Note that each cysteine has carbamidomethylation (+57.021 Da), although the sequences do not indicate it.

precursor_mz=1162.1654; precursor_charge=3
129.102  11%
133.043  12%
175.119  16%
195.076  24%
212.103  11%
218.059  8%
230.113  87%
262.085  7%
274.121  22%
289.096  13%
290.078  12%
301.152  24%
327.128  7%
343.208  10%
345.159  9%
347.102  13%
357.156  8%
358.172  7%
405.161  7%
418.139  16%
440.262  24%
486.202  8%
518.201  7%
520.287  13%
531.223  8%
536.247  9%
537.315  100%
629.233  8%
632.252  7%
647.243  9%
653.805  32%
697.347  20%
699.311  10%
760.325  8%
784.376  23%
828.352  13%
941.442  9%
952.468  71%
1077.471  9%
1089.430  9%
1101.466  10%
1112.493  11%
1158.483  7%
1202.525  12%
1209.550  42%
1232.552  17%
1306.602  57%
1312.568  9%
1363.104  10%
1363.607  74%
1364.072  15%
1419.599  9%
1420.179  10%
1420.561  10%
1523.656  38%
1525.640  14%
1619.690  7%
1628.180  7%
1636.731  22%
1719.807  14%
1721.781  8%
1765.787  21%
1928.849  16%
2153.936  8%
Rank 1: TQAGCEITCPVN[+0.9840]SHYELCGPPCPASCPPPAR
Match confidence: moderate
Labelled peaks:
y5	537.315
b2	230.113
y13	1363.607
y9	952.468
y12	1306.602
y11	1209.550
y14	1523.656
y12 2+	653.805
y4	440.262
b3	301.152
y7	784.376
y15	1636.731
internal-LC	274.121
y16	1765.787
y6	697.347
y22 2+	1232.552
y17	1928.849
internal-AGCE	418.139
y1	175.119
y5-NH3	520.287
internal-GCE	347.102
internal-AGC	289.096
C(cam) immonium	133.043
internal-CE	290.078
b2-H2O	212.103
y10	1112.493
y3	343.208
y24 2+	1363.104
internal-PVN[+0.9840]SHY	699.311
b6	647.243
y23 2+	1312.568
b13	1419.599
internal-PVN[+0.9840]SH	536.247
internal-GC	218.059
internal-CPV	357.156
b6-H2O	629.233
b7	760.325
b4	358.172
internal-TC	262.085
y15-NH3	1619.690
y29 2+	1628.180
b5	518.201

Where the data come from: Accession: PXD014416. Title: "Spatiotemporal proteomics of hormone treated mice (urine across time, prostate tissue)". The material is from Mus musculus. Conditions of this sample: material: prostate; treatment: untreated; time: 8 weeks. Proteins were proteolysed with trypsin. Instrument = Q Exactive; fragmentation = HCD.